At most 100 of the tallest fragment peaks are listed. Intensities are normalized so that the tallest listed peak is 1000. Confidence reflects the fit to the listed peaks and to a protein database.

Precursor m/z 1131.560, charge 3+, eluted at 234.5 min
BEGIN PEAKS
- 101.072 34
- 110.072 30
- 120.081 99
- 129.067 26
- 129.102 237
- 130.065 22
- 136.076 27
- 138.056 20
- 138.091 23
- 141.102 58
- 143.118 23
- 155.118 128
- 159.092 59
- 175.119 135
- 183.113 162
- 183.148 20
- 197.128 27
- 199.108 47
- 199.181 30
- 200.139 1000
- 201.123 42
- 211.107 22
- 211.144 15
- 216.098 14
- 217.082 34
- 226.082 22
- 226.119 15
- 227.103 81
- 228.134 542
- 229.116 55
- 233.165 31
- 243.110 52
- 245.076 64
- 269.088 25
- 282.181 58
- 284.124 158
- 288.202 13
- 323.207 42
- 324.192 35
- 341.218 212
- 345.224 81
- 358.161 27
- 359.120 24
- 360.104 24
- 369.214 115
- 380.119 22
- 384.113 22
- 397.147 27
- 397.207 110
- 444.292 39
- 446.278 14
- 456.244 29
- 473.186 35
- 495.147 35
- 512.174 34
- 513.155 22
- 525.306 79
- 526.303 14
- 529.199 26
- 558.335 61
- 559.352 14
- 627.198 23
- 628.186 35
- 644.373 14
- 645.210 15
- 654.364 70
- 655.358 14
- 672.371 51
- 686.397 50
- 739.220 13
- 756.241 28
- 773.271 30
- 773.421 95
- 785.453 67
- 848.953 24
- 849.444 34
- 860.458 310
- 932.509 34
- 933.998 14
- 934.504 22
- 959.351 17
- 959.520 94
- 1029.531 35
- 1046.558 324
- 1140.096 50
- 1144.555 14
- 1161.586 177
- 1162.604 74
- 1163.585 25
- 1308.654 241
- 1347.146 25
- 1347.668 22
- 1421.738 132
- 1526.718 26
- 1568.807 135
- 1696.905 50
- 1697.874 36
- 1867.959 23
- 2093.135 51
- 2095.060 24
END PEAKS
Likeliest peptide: NLIDEDGNNQWPEGLKFLFDSVSSQNVGLR at M+1
Confidence: 55%
Next best: NLIDEDGNN(+0.98)QWPEGLKFLFDSVSSQNVGLR (confidence 15%); NLIDEDGN(+0.98)NQWPEGLKFLFDSVSSQNVGLR (confidence 10%); NLIDEDGNNQ(+0.98)WPEGLKFLFDSVSSQNVGLR (confidence 10%)
Species: Homo sapiens; Measured neutral mass: 3391.658 Da (M+1 peak)
Peak annotations, taking the likeliest candidate:
m/z 101.07: imm. Q
m/z 120.08: imm. F
m/z 159.09: imm. W
m/z 175.12: y1
m/z 199.11: int. PE-CO
m/z 200.14: a2
m/z 201.12: int. ID-CO
m/z 211.11: b2-NH3
m/z 216.10: int. SQ
m/z 217.08: int. DE-CO
m/z 227.10: int. PE
m/z 228.13: b2
m/z 229.12: int. ID
m/z 243.11: int. NQ
m/z 245.08: int. DE
m/z 284.12: int. PEG
m/z 288.20: y2
m/z 323.21: b3-H2O
m/z 324.19: b3-NH3
m/z 341.22: b3
m/z 345.22: y3
m/z 358.16: int. IDE
m/z 360.10: int. DED
m/z 397.21: int. PEGL
m/z 444.29: y4
m/z 446.28: int. GLKF
m/z 456.24: b4
m/z 473.19: int. IDED
m/z 525.31: int. PEGLK
m/z 558.34: y5
m/z 672.37: int. PEGLKF
m/z 686.40: y6
m/z 773.42: y7
m/z 848.95: y15^2
m/z 860.46: y8
m/z 934.00: y17^2
m/z 934.50: y17^2 iso1
m/z 959.52: y9
m/z 1029.53: y10-NH3
m/z 1046.56: y10
m/z 1140.10: y20^2
m/z 1144.56: y11-NH3
m/z 1161.59: y11
m/z 1308.65: y12
m/z 1421.74: y13
m/z 1568.81: y14
m/z 1696.91: y15

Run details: Origin (species): Homo sapiens. Experimental condition: material: peripheral blood mononuclear cells; treatment: inflammatory stimulation; extract: cytoplasmic protein fraction; method: Q Exactive, shotgun LC-MS/MS. Proteolytic enzyme: trypsin. The data were collected using HCD fragmentation.